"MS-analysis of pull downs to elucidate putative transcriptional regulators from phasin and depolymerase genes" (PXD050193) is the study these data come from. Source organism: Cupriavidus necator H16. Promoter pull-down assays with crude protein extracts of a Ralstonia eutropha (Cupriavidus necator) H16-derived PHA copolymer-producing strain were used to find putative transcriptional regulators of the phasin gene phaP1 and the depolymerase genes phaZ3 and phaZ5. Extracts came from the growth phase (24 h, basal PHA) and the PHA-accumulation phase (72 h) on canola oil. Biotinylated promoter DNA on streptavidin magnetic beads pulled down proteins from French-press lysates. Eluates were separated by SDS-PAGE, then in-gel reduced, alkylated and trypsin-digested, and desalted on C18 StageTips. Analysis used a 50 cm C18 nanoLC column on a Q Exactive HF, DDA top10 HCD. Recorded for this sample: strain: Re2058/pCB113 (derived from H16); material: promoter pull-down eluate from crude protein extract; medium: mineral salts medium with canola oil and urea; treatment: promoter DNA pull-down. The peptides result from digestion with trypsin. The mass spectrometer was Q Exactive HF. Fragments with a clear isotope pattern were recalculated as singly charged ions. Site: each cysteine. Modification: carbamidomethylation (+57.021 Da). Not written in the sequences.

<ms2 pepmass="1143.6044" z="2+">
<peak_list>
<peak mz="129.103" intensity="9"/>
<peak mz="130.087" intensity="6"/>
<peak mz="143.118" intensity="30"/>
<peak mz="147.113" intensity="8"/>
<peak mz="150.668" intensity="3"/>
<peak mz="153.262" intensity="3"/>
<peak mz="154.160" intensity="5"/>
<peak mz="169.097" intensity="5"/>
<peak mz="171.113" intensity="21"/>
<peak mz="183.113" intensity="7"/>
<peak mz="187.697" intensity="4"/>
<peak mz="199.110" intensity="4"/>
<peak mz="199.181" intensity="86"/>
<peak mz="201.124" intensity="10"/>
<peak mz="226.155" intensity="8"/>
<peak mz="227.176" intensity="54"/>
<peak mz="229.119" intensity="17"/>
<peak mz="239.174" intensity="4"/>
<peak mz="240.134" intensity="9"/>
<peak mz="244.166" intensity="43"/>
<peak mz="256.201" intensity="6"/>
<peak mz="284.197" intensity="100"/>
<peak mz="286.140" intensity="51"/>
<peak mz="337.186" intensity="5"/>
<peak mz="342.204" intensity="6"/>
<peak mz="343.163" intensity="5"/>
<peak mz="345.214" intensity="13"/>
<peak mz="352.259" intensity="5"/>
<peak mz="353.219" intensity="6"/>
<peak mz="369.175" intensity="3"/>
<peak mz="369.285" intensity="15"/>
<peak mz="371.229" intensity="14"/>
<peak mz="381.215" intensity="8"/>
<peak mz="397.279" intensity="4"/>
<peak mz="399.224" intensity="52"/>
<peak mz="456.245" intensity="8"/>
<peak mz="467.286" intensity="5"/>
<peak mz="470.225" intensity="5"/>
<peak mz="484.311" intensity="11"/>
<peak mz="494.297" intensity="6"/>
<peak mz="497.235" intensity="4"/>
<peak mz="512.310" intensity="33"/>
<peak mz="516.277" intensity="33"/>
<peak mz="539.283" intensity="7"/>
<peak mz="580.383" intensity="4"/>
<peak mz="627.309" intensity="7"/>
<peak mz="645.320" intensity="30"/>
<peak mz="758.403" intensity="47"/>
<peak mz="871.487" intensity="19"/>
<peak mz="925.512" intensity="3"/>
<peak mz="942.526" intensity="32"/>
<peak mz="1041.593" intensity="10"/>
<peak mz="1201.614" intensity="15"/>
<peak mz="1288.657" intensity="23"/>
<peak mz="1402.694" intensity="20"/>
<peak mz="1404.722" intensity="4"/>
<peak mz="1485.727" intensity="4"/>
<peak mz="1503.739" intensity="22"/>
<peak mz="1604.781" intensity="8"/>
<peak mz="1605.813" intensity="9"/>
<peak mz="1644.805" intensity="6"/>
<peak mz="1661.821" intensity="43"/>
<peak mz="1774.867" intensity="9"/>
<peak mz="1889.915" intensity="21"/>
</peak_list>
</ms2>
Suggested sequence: IIGIDLGTTNSCVAILEGNTPK
Chance of being right: 0.99
Competing matches: -
PTMs: only the fixed ones
Elemental formula: C98H168N26O34S
Theoretical neutral mass: 2285.1937 Da
Matched intensity: 88%
Cleavages seen: 19 of 21
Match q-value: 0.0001
From protein: Chaperone protein DnaK (dnaK, Q0K757)
Location: 4-25
Neutral mass: 2285.194 Da
Stretches of unproven order: G18-N19
Ions assigned: y1 at 147.113; y2 at 244.166; y3 at 345.214; y5 at 516.277; y6 at 645.320; y7 at 758.403; y8 at 871.487; y9 at 942.526; y10 at 1041.593; y11 at 1201.614; y12 at 1288.657; y13 at 1402.694; y14 at 1503.739; y15 at 1604.781; y16 at 1661.821; y17 at 1774.867; y18 at 1889.915; b2 at 227.176; b3 at 284.197; b4 at 397.279; b5 at 512.310; y1-18 at 129.103; y1-17 at 130.087; y2-18 at 226.155; y6-18 at 627.309; y9-17 at 925.512; y14-18 at 1485.727; y16-17 at 1644.805; b5-18 at 494.297; a2 at 199.181; a3 at 256.201; a4 at 369.285; a5 at 484.311; int(IG-28) at 143.118; int(IG) at 171.113; int(TP) at 199.110; int(ID-28) at 201.124; int(ID) at 229.119; int(GID) at 286.140; int(IDL) at 342.204; int(IGID) at 399.224